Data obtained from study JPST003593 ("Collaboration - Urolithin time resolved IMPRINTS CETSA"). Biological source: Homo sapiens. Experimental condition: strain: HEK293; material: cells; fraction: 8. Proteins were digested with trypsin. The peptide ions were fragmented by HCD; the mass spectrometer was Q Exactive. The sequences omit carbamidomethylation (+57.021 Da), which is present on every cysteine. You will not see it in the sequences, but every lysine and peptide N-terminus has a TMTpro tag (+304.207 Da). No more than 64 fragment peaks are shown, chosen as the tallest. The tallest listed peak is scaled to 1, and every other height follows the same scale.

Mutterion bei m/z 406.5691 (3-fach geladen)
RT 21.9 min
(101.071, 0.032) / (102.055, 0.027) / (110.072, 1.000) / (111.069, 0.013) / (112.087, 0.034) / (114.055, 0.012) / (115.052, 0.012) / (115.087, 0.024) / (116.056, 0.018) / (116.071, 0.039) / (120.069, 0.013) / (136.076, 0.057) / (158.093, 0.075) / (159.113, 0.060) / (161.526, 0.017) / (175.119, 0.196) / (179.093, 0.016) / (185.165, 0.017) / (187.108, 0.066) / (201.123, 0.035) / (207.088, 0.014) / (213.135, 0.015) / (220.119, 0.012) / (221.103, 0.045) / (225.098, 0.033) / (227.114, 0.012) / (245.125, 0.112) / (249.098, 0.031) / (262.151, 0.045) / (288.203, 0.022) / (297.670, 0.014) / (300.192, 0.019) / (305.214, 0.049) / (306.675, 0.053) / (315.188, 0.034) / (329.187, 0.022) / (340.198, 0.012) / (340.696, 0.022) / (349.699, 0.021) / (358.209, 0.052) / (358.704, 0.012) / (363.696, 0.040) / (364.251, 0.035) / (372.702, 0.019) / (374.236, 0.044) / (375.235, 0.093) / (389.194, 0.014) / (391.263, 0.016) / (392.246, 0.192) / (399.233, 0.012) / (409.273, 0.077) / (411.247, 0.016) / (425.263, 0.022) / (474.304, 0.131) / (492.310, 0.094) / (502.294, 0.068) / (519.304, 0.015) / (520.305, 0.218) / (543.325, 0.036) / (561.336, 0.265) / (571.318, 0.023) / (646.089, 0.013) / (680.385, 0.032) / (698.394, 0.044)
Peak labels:
101.071: immonium Q
110.072: immonium H
112.087: immonium R-NH3
158.093: y1-NH3
159.113: internal-SV-CO
175.119: y1
187.108: internal-SV
201.123: internal-LS
207.088: internal-HS-H2O
225.098: internal-HS
245.125: y2-NH3
262.151: y2
300.192: internal-SVL
305.214: intact tag
329.187: b3++
340.696: y6-H2O++
349.699: y6++
358.209: y3-NH3
363.696: b4-H2O++
364.251: a1
372.702: b4++
375.235: y3
392.246: b1
474.304: y4
492.310: a2
502.294: b2-H2O
520.305: b2
543.325: y5-H2O
561.336: y5
680.385: y6-H2O
698.394: y6
Match: SQHSVLSR
Confidence: 99%
Close rivals: none
PTMs: only the fixed ones
Molecular formula: C45[13C]7H89N15[15N]2O16
Error: +0.5 ppm
Share of listed intensity explained: 80%
Cleavages seen: 7 of 7
Taxon: Homo sapiens
Neutral mass: 1216.685 Da
Order not shown by the fragments: none